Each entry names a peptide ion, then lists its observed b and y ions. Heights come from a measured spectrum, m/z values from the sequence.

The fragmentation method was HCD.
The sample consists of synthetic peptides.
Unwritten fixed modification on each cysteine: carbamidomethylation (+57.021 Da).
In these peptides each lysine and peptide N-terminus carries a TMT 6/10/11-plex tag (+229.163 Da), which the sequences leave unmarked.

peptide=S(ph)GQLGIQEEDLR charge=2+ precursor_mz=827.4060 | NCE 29
175.1190 130 y1
288.2030 999 y2
397.1686 110 b1
403.2299 70 y3
532.2725 70 y4
582.2486 70 b3
661.3151 30 y5
695.3327 70 b4
752.3541 40 b5
789.3737 50 y6
865.4382 50 b6
902.4578 20 y7
959.4792 120 y8
993.4968 20 b7
1072.5634 60 y9
1122.5394 20 b8
1200.6219 20 y10
1251.5819 30 b9
1257.6433 110 y11
1366.6089 80 b10

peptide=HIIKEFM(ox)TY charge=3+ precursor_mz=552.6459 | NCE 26
182.0812 170 y1
240.6602 10 b2 2+
283.1288 320 y2
297.2023 30 b3 2+
367.2291 100 b1
430.1642 60 y3
475.8312 400 b4 2+
480.3132 150 b2
540.3525 569 b5 2+
577.2327 20 y4
593.3973 40 b3
613.8867 869 b6 2+
687.4044 999 b7 2+
737.9282 270 b8 2+
1063.5332 40 y6

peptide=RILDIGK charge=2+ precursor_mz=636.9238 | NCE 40
364.2368 40 b4 2+
376.2757 220 y1
386.2713 420 b1
433.2972 330 y2
499.3554 60 b2
546.3813 699 y3
612.4395 140 b3
661.4082 170 y4
727.4664 999 b4
774.4922 160 y5
840.5505 30 b5
887.5764 150 y6
897.5719 50 b6

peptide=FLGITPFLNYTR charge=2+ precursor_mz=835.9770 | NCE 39
175.1190 350 y1
276.1666 70 y2
377.2386 999 b1
439.2299 80 y3
490.3227 360 b2
547.3442 509 b3
553.2729 70 y4
660.4282 350 b4
666.3569 50 y5
761.4759 430 b5
813.4254 20 y6
910.4781 250 y7
1005.5970 130 b7
1011.5258 130 y8
1118.6812 40 b8
1124.6099 50 y9
1181.6313 250 y10
1232.7241 30 b9
1294.7155 190 y11

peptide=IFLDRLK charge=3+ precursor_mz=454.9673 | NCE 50
323.2341 60 y3 2+
343.2543 999 b1
376.2757 579 y1
437.7710 20 b5 2+
489.3598 290 y2
490.3227 619 b2
510.8238 30 y6 2+
603.4067 100 b3
718.4337 220 b4
760.4879 10 y4
1020.6403 10 y6

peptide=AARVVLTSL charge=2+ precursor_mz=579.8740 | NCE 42
132.1019 491 y1
219.1339 999 y2
301.2073 350 b1
314.2106 333 b4 2+
320.1816 123 y3
363.7448 649 b5 2+
372.2444 210 b2
420.2869 368 b6 2+
433.2657 18 y4
470.8107 368 b7 2+
514.3267 350 b8 2+
528.3455 123 b3
627.4139 70 b4
726.4824 123 b5
787.5036 35 y7
839.5665 70 b6
858.5407 70 y8
940.6141 35 b7